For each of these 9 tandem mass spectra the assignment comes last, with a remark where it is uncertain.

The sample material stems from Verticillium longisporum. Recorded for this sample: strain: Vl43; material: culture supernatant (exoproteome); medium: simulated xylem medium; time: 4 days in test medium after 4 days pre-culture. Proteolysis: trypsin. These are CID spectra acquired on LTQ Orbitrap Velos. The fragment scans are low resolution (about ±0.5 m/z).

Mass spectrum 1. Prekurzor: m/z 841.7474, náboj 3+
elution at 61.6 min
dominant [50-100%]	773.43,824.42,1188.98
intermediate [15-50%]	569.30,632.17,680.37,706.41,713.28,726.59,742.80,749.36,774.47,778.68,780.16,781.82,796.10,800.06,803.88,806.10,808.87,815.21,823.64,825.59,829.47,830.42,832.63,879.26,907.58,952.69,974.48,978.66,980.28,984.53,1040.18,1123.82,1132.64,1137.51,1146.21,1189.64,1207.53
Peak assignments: y6 749.36, y8 +SA 907.58, y9 +A 978.66, b9 974.48, b10 +Y 1137.51, b13^2 +MNY 773.43, b14^2 +A 808.87, b21^2 1188.98, b14-18^2 800.06, b17-18^2 952.69, b20^2 or y19-18^2 1132.64
Candidates:
#1 ALGLQNDYVYMNYASAFQDVIK | probable, 90%
Calculated monoisotopic mass: 2522.2152 Da

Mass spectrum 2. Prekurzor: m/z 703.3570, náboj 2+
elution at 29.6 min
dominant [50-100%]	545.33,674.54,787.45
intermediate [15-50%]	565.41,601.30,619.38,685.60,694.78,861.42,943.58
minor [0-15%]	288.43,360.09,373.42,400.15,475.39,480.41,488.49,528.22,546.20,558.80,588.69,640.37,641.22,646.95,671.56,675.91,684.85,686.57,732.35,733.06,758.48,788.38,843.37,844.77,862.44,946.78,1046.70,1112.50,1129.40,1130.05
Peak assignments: y3 +GQR 360.09, y4 +Q 488.49, y5 +G 545.33, y6 +E 674.54, y7 +I 787.45, y9 +GV 943.58, y11 +GE 1129.40, y11^2 565.41, y12^2 +Y 646.95, b6 619.38, b7 +I 732.35, b8 +E 861.42, b10 +GQ 1046.70, y11-17 1112.50, b6-18 601.30, b8-18 843.37, y5-17 or y10-18^2 528.22, parent-18^2 694.78, y5 iso1 546.20, y7 iso1 788.38, b8 iso1 862.44
Candidates:
#1 IYGEGVIEGQGQR | confident, 99%
Calculated monoisotopic mass: 1404.6997 Da

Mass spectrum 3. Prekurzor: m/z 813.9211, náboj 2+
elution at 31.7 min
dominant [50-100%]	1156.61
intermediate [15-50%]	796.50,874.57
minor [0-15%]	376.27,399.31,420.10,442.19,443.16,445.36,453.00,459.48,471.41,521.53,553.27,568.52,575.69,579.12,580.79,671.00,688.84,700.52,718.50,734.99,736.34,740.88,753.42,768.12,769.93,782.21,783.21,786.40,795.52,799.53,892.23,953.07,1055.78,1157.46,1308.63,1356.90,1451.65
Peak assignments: y4 459.48, y8 874.57, y11 +PNA 1156.61, y11^2 579.12, y13 +SL 1356.90, b5 471.41, b6 +P 568.52, b8 +NA 753.42, b8-17 736.34, y11 iso1 1157.46
Candidates:
#1 AAQSLPNAPGNFNAVR | probable, 90%
Calculated monoisotopic mass: 1625.8274 Da

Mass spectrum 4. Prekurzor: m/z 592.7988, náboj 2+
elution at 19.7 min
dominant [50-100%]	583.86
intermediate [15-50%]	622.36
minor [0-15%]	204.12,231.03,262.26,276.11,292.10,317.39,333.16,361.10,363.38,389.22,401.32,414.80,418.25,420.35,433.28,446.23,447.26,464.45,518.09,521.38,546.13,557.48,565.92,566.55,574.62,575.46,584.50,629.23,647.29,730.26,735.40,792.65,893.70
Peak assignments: y2 +SR 262.26, y4 +GT 420.35, y5 +T 521.38, y6 +T 622.36, y8 +GL 792.65, y9 +T 893.70, b4-17 433.28, parent-18^2 583.86
Candidates:
#1 QYTGLTTGTSR | confident, 99%
Calculated monoisotopic mass: 1183.5833 Da

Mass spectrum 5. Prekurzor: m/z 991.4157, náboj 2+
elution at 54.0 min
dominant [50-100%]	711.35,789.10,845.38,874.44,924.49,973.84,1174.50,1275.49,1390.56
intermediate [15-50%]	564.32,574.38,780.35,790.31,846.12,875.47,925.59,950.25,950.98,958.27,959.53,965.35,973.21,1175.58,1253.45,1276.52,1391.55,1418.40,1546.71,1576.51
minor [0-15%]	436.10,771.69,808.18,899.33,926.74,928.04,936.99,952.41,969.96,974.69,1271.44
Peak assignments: y3 +C[Carbamidomethyl]TR 436.10, y4 +Q 564.32, y5 +M[Oxidation] 711.35, y6 +Y 874.44, y8 +WN 1174.50, y9 +T 1275.49, y10 +D 1390.56, y11 +W 1576.51, y11^2 789.10, y12^2 +L 845.38, b9 1271.44, b11 +M[Oxidation]Q 1546.71, b4-18 574.38, b9-18 1253.45, a6 780.35, y6 iso1 875.47, y8 iso1 1175.58, y9 iso1 1276.52, y10 iso1 1391.55
Candidates:
#1 EYLWDTWNYM[Oxidation]QC[Carbamidomethyl]TR | confident, 99%
Calculated monoisotopic mass: 1980.8135 Da

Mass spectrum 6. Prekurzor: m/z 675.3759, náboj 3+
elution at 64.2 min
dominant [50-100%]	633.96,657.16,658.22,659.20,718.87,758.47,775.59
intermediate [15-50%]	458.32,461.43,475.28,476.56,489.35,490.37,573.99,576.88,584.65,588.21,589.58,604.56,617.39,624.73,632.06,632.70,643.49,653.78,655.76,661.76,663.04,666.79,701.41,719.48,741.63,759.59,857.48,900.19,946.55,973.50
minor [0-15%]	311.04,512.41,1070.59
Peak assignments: y5 588.21, y6 +L 701.41, y7 +G 758.47, y13^2 655.76, b8 617.39, b15^2 633.96, b17^2 +GL 718.87, y4 or b6 475.28, y16^2 or b18^2 775.59, y7 iso1 759.59
Candidates:
#1 TGGTSAAAPVVAGIIGLLNDAR | probable, 90%
Calculated monoisotopic mass: 2023.1062 Da

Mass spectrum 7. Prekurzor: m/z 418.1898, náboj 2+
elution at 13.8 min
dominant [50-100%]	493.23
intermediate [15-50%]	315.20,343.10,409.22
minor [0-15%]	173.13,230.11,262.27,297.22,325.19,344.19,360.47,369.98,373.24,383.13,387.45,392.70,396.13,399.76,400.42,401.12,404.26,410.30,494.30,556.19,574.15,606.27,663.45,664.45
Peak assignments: y2 +SR 262.27, y4 +AC[Carbamidomethyl] 493.23, y5 +I 606.27, y6 +G 663.45, b3 +DGG 230.11, b4 +I 343.10, b5-18 396.13, a4 315.20, parent-18^2 409.22, y4 iso1 494.30, y6 iso1 664.45
Candidates:
#1 DGGIAC[Carbamidomethyl]SR | confident, 99%
Calculated monoisotopic mass: 834.3654 Da
From protein: Uncharacterized protein (BN1708_006196, A0A0G4MIG0)
Organism: Verticillium longisporum

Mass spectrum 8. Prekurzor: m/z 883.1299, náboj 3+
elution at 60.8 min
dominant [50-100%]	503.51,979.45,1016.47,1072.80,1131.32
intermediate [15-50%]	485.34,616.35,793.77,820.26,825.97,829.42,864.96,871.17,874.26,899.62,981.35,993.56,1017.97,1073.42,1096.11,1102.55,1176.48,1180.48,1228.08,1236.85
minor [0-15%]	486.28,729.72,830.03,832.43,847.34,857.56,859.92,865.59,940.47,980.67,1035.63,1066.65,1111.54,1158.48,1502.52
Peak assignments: y21^2 1111.54, b9 832.43, b10 +F 979.45, b18^2 859.92, b21^2 +AQI 1016.47, b22^2 +L 1072.80, b24^2 +DT 1180.48, y16-18^2 825.97, y17-18^2 899.62, y21-18^2 1102.55, b25-18^2 1228.08
Candidates:
#1 GVLVGGGEYFPGAAVQTDAQILDTIR | possible, 45%
#2 GVLVGGGEYFPGAAVQTDAQILNTIR isolated at M+1 | unlikely, 15%

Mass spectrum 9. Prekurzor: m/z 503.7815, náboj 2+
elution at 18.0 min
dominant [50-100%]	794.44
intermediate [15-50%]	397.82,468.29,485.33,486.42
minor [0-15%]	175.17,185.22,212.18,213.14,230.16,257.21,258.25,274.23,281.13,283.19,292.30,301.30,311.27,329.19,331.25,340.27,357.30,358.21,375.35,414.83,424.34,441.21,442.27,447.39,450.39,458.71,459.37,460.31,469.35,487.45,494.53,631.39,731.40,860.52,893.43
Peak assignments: y3 +VEQ 375.35, y5 +QK 631.39, y6 +Y 794.44, y6^2 397.82, y7 +V 893.43, b2 +IV 213.14, b6 731.40, b7 +E 860.52, y4-18 485.33, a2 185.22, b4-18 or y4-17 486.42, parent-18^2 494.53
Candidates:
#1 IVYQKVEQ | confident, 99%
Calculated monoisotopic mass: 1005.5495 Da